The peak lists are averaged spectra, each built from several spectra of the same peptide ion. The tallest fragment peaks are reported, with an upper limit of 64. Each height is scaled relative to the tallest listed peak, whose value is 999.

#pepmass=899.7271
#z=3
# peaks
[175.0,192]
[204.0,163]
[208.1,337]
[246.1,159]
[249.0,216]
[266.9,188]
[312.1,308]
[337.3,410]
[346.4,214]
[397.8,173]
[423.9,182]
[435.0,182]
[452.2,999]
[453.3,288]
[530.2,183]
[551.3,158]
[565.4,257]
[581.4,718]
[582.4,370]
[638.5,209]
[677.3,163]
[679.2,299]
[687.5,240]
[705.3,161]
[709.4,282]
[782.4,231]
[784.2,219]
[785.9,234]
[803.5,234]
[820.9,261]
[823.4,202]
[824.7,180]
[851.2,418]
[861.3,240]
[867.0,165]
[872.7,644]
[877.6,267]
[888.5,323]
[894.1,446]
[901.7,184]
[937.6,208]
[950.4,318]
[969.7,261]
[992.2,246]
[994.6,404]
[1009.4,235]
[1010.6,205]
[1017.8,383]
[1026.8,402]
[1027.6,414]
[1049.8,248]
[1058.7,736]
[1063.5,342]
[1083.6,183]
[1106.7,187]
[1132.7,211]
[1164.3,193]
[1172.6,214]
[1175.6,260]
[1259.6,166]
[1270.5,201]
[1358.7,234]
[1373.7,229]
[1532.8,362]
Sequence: QPQDIDTM(+15.99)FTFSM(+15.99)EGNNQPTAHR
Est. probability: 0.99
Modified residues: oxidation on M8 and oxidation on M13
Elemental formula: C112H169N33O41S2
Theoretical neutral mass: 2696.1595 Da
Share of listed intensity explained: 41%
Species: Escherichia coli
Order not shown by the fragments: Q1-Q3, D4-I5, D6-T7, M8-F9, T10-F11, M13-E14, P19-A21, H22-R23
Peaks accounted for:
b2-H2O: 208.1
y2: 312.1
b4-NH3: 452.2
b4-NH3 13C: 453.3
b5-NH3: 565.4
y5: 581.4
y12²⁺: 679.2
b12-H2O²⁺: 705.3
y6: 709.4
y20³⁺: 782.4
y14²⁺: 803.5
y7: 823.4
precursor-H2O³⁺: 894.1
y8: 937.6
y16²⁺: 950.4
y17-H2O²⁺: 992.2
y9: 994.6
y18²⁺: 1058.7
y20²⁺: 1172.6
b10-H2O: 1175.6
y11: 1270.5

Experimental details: The sample analysed here came from Escherichia coli. The technique used to fragment the peptides was HCD. Low-resolution MS/MS; allow 0.5 m/z on fragment masses.